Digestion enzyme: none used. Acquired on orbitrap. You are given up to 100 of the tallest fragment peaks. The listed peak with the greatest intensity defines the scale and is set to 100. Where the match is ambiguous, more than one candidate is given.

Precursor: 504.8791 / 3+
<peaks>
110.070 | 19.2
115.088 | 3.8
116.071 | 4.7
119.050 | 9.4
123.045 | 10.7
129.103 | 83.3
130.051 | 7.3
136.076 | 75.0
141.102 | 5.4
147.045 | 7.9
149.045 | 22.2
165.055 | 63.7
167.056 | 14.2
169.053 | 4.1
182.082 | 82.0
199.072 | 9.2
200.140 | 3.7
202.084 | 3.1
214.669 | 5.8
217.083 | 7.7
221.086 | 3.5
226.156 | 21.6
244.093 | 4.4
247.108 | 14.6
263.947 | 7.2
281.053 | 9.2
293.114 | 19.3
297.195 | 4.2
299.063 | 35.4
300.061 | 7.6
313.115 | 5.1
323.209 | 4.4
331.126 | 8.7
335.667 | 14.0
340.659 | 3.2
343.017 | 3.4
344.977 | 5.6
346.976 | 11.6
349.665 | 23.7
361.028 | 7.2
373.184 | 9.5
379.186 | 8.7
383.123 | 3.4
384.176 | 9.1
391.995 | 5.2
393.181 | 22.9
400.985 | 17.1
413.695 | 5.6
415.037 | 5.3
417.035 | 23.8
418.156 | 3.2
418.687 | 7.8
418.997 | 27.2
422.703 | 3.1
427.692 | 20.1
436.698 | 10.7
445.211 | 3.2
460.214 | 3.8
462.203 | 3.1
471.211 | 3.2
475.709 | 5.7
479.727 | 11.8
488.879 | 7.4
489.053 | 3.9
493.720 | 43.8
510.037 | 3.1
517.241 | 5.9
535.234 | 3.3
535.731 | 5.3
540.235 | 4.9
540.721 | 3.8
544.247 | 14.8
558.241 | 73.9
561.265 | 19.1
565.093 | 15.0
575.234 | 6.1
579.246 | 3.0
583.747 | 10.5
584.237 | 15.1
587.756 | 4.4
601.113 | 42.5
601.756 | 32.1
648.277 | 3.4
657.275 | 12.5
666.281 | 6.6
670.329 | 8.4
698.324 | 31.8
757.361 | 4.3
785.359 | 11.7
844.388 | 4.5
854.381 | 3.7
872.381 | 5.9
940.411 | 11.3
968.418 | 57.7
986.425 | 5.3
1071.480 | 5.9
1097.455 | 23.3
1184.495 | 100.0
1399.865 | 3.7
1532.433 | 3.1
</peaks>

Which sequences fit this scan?
RTDSTHSSNESEY, probability 0.99

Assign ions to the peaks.
| m/z | ion |
|---|---|
| 110.07 | imm H |
| 136.08 | imm Y |
| 182.08 | y1+ |
| 199.07 | internal TD-H2O |
| 202.08 | internal SN |
| 217.08 | internal TD |
| 244.09 | internal NE |
| 293.11 | y2-H2O+ |
| 313.12 | internal SNE-H2O |
| 331.13 | internal SNE |
| 340.66 | b6-H2O++ |
| 349.67 | b6++ |
| 373.18 | b3+ |
| 384.18 | b7-H2O++ |
| 393.18 | b7++ |
| 418.16 | internal SSNE |
| 427.69 | b8-H2O++ |
| 436.70 | b8++ |
| 460.21 | b4+ |
| 493.72 | b9++ |
| 558.24 | b10++ |
| 561.27 | b5+ |
| 601.76 | b11++ |
| 657.28 | b12-H2O++ |
| 666.28 | b12++ |
| 670.33 | a6+ |
| 698.32 | b6+ |
| 757.36 | a7+ |
| 785.36 | b7+ |
| 844.39 | a8+ |
| 854.38 | b8-H2O+ |
| 872.38 | b8+ |
| 968.42 | b9-H2O+ |
| 986.43 | b9+ |
| 1097.46 | b10-H2O+ |
| 1184.50 | b11-H2O+ |

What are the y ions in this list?
y1.

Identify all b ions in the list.
b3, b4, b5, b6, b7, b8, b9, b10, b11 and b12.

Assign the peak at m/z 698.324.
Identity of m/z 698.324: b6+ - the first 6 residues (RTDSTH), charge 1+.